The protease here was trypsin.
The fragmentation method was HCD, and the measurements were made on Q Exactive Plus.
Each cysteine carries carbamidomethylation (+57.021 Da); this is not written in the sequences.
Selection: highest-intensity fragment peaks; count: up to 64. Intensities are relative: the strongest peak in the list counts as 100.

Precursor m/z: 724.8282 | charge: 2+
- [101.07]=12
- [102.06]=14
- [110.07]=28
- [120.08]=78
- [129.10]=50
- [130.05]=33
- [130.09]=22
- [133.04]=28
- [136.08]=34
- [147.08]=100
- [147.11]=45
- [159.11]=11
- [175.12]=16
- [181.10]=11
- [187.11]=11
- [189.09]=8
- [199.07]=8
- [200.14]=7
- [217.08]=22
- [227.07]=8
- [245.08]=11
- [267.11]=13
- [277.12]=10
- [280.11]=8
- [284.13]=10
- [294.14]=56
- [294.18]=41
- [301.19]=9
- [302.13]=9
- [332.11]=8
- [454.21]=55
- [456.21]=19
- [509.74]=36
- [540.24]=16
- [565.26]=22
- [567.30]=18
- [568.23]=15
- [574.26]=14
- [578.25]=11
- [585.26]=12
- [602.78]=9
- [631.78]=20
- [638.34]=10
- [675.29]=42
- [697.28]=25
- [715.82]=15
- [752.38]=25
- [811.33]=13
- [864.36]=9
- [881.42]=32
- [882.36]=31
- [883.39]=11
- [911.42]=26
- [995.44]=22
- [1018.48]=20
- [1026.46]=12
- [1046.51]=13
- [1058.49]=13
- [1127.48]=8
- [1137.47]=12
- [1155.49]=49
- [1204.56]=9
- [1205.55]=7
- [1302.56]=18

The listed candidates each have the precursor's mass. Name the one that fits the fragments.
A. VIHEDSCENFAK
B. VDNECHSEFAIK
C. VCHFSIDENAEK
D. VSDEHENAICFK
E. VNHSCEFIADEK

D, that is, VSDEHENAICFK. Matched b and y ion counts: 3 for A, 3 for B, 3 for C, 21 for D and 4 for E.

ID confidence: 0.99
Explained peaks:
147.11: y1
294.18: y2
454.21: y3
567.30: y4
638.34: y5
752.38: y6
881.42: y7
1018.48: y8
509.74: y8²⁺
574.26: y9²⁺
631.78: y10²⁺
675.29: y11²⁺
187.11: b2
302.13: b3
568.23: b5
697.28: b6
811.33: b7
882.36: b8
995.44: b9
1155.49: b10
578.25: b10²⁺
129.10: y1-H2O
130.09: y1-NH3
565.26: y9-H2O²⁺
284.13: b3-H2O
1137.47: b10-H2O
159.11: a2
540.24: a5
1127.48: a10
715.82: prec-H2O²⁺
217.08: int DE-CO
227.07: int DE-H2O
245.08: int DE
267.11: int EH
332.11: int SDE
102.06: imm. E
110.07: imm. H
120.08: imm. F
133.04: imm. C(cam)